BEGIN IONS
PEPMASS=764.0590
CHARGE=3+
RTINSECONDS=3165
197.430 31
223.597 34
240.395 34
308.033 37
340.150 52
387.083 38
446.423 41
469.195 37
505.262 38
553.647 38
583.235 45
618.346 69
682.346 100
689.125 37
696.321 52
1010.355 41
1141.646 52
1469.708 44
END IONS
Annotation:
- y6, 682.346
- b3, 340.150
- b4, 469.195
- b5, 583.235
- b6, 696.321
- y5-CH4SO, 505.262
- y6-CH4SO, 618.346
- y11-CH4SO, 1141.646
Peptide call: [Gln->pyro-Glu]-QDLENINFKPIEAIISSM[Oxidation]TK [90%]
Modifications: cyclisation to pyroglutamate on the N-terminus and oxidation on M18 | Molecular formula: C101H164N24O34S | Precursor mass error: -0.5 ppm | Bonds covered: 5 of 19 | Organism: Chlorobaculum tepidum | Residues whose order the peaks leave open: Q1-L3, N7-I14, I15-K20

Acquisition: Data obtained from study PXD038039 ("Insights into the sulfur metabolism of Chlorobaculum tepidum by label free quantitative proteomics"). The biological material was derived from Chlorobaculum tepidum TLS. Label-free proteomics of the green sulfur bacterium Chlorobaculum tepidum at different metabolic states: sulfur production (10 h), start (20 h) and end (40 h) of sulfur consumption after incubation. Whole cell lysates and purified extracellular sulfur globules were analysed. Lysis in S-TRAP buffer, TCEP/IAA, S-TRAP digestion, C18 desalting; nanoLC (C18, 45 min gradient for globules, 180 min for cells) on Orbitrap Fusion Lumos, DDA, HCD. The sample: material: extracellular sulfur globules; time: 40 hours post incubation. Protease for the digest: trypsin. The spectra were recorded with HCD fragmentation.